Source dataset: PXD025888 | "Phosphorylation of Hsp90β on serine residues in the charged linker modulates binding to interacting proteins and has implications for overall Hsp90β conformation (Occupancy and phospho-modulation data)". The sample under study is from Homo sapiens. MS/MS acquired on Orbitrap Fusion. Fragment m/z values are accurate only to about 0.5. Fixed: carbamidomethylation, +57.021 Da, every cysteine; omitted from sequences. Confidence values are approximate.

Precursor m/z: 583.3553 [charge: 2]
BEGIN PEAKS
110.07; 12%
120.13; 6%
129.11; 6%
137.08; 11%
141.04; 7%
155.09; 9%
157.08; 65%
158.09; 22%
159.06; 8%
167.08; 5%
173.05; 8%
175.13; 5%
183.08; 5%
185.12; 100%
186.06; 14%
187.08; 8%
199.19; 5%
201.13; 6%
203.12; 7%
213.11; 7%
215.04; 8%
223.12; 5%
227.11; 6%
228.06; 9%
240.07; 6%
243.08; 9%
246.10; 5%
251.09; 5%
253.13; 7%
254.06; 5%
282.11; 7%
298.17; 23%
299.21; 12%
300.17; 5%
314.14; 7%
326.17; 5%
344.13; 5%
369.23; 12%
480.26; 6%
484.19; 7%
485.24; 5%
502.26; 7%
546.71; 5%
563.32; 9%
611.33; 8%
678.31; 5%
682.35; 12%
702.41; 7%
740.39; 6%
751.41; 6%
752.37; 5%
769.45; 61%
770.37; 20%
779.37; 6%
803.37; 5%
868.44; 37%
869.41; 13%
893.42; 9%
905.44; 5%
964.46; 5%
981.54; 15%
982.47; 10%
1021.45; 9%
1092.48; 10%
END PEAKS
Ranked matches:
* ALLVSANQTLK(+8.01): 99%
Mods: a heavy SILAC label on K11
Error: +0.2 ppm
Explained intensity: 58%
Bond coverage: 7 of 10
Protein: Ubiquitin carboxyl-terminal hydrolase 48 (USP48, Q86UV5)
Position in protein: 946-956
Organism: Homo sapiens
Order not shown by the fragments: A1-L2, N7-Q8, T9-L10
What each peak is:
- y1, 155.09
- y3, 369.23
- y5, 611.33
- y6, 682.35
- y7, 769.45
- y8, 868.44
- y9, 981.54
- b2, 185.12
- b3, 298.17
- b5, 484.19
- y1-H2O, 137.08
- y2-NH3, 251.09
- y4-NH3, 480.26
- y7-H2O, 751.41
- y9-NH3, 964.46
- b2-H2O, 167.08
- b8-H2O, 779.37
- a2, 157.08
- y7 M+1, 770.37
- y8 M+1, 869.41
- y9 M+1, 982.47